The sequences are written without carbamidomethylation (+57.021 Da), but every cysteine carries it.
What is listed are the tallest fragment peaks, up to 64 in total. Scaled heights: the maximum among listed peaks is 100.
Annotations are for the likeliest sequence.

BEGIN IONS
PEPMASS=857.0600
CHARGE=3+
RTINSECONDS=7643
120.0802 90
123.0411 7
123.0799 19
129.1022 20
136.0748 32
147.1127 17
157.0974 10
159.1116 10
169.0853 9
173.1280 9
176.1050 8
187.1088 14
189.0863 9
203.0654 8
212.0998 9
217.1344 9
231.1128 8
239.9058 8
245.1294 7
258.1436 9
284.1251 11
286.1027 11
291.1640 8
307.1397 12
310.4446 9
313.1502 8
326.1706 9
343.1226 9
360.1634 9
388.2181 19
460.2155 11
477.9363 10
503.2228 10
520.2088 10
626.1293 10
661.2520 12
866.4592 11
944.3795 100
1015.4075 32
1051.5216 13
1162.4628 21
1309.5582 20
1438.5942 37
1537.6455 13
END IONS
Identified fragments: 120.0802 Imm-F; 129.1022 y1-H2O+; 147.1127 y1+; 159.1116 a2+; 187.1088 b2+; 203.0654 SD internal; 217.1344 LM-CO internal; 245.1294 LM internal; 284.1251 b3-H2O+; 307.1397 y2+; 661.2520 y5+; 944.3795 y7+; 1015.4075 y8+; 1162.4628 y9+; 1309.5582 y10+; 1438.5942 y11+; 1537.6455 y12+
Likeliest peptide: VSDTGSAGLMLVEFFAPWCGHCK (90%)
Precursor error: -0.7 ppm
Share of listed intensity explained: 59%
Backbone bonds with an ion: 10 of 22
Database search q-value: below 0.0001
Organism: Rattus norvegicus
Order not fixed by the main ion series: V1-S2, D3-L11, P17-W18, C19-H21

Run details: The sample under study is from Rattus norvegicus. Cell lysates run briefly into SDS-PAGE, in-gel reduction, alkylation and trypsin digestion; nanoLC on 50 cm C18 column with 2 h gradient, Q Exactive label-free DDA. The proteins had been digested by trypsin. What were the spectra measured on? Q Exactive.